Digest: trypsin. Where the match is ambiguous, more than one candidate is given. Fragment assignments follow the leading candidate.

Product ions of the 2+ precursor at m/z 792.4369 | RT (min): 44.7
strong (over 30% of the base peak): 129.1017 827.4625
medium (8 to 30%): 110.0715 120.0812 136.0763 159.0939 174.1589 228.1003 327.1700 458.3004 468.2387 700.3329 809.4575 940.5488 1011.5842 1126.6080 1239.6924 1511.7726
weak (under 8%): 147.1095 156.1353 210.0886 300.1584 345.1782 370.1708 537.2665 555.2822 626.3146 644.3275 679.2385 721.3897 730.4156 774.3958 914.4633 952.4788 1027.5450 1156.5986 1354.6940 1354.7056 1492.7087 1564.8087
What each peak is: y4 458.3004 | y7 730.4156 | y8 827.4625 | y9 940.5488 | y10 1011.5842 | y11 1126.6080 | y12 1239.6924 | b4 345.1782 | b7 644.3275 | y1-H2O 129.1017 | y8-H2O 809.4575 | b3-H2O 228.1003 | b4-H2O 327.1700 | b6-H2O 555.2822 | b7-H2O 626.3146 | internal-LDA 300.1584 | internal-PGNT 370.1708
Top hit: ASSVLDALPGNTPLTK (prob. 90%)
Mods: none | Intensity explained: 62% | Backbone bonds with an ion: 7 of 15 | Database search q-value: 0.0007 | Measured neutral mass: 1582.859 Da | Residues whose order the peaks leave open: A1-V4, G10-T12, P13-K16
Further peaks fit a co-eluting peptide: NNPTELTIYFGGEK/2 at m/z 791.89, with y5 537.2665 | y6 700.3329 | y8 914.4633 | y9 1027.5450 | y10 1156.5986 | y12 1354.6940